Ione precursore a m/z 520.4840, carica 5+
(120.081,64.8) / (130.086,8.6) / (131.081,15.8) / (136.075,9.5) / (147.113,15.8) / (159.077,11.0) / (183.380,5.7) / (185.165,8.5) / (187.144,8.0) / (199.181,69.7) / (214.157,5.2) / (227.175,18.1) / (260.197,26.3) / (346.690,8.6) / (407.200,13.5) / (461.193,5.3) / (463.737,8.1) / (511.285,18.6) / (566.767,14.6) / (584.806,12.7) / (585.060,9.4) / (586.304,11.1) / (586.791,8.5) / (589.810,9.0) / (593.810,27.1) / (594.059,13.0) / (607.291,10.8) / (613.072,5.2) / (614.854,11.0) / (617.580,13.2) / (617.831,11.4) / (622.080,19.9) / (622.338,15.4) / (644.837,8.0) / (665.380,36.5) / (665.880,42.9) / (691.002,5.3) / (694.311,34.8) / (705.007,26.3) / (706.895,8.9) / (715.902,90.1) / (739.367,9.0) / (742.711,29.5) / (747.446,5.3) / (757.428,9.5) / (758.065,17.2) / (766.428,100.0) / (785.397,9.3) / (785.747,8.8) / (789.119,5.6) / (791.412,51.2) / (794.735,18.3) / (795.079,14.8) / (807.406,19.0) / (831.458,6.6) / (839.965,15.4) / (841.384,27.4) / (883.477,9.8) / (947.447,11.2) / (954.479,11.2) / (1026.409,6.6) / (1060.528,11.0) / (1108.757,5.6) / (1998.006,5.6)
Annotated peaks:
* 147.113 = y1 +K
* 260.197 = y2 +I
* 614.854 = y10++
* 665.380 = y11++ +T
* 715.902 = y12++ +T
* 766.428 = y13++ +T
* 511.285 = y13+++
* 839.965 = y14++ +F
* 883.477 = y15++ +S
* 791.412 = y20+++
* 227.175 = b2 +IL
* 584.806 = b10++
* 130.086 = y1-NH3
* 706.895 = y12-H2O++
* 757.428 = y13-H2O++
* 831.458 = y14-NH3++
* 199.181 = a2
* 120.081 = immonium F
* 136.075 = immonium Y
* 665.880 = y11++ iso1
Likeliest peptide: ILTERGYSFTTTAEREIVRDIK, 0.90
Modifications: none
Chemical formula: C114H188N32O37
Calculated monoisotopic mass: 2597.3813 Da
Precursor mass error: +0.9 ppm
Intensity explained: 53%
Bonds covered: 9 of 21
Measured neutral mass: 2597.384 Da
Stretches of unproven order: T3-Y7, A13-D20

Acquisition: The sample comes from Homo sapiens. The protease here was trypsin. Peptides were fragmented with HCD.